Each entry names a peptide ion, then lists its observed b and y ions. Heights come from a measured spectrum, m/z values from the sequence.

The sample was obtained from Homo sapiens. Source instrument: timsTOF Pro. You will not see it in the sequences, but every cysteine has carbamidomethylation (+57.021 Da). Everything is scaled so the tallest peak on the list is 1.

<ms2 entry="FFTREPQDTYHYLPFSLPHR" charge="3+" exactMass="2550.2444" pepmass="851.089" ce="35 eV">
<masses>1285.585 1129.615 1072.018 966.552 853.468 793.357 756.415 409.231</masses>
<heights>0.92 0.28 0.19 0.40 1.00 0.55 0.66 0.94</heights>
<assignment>"b10" "y9" "b17^2" "y8" "y7" "b12^2" "y6" "y3"</assignment>
</ms2>

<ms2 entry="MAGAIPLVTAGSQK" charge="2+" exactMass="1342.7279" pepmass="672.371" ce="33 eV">
<masses>1212.695 1197.630 1141.658 1013.599 900.515 803.462 690.378 591.310 444.228 419.225 362.203 331.143 260.106</masses>
<heights>0.31 0.33 0.35 0.54 1.00 0.33 0.32 0.41 0.46 0.26 0.26 0.81 0.46</heights>
<assignment>"y13" "b13" "y12" "y10" "y9" "y8" "y7" "y6" "b5" "y4" "y3" "b4" "b3"</assignment>
</ms2>

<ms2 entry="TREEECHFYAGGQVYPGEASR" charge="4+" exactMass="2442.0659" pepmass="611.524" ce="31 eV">
<masses>1437.585 1380.564 1091.468 1089.442 942.373 914.391 832.860 819.887 805.315 783.326 779.368 719.296 690.786 662.275 645.284 626.756 616.305 545.225 532.262 519.252 471.690 462.231 333.188 308.656</masses>
<heights>0.36 0.16 0.21 0.07 0.07 0.30 0.34 0.26 0.19 0.60 0.21 0.57 0.45 0.36 0.41 0.43 0.78 0.47 0.07 1.00 0.35 0.47 0.47 0.70</heights>
<assignment>"b12" "b11" "b19^2" "b8" "b7" "b15^2" "b14^2" "y15^2" "b6" "b13^2" "y7" "b12^2" "b11^2" "b10^2" "b5" "b9^2" "y6" "b8^2" "y10^2" "y5" "b7^2" "y4" "y3" "y6^2"</assignment>
</ms2>

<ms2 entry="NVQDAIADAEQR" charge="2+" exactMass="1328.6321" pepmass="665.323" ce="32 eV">
<masses>1116.528 988.469 873.442 802.405 712.362 689.321 641.325 618.284 528.241 503.257 457.204 432.220 342.177 303.178</masses>
<heights>0.60 0.28 0.18 0.74 0.60 1.00 0.30 0.58 0.26 0.34 0.06 0.24 0.40 0.31</heights>
<assignment>"y10" "y9" "y8" "y7" "b7" "y6" "b6" "y5" "b5" "y4" "b4" "y3" "b3" "y2"</assignment>
</ms2>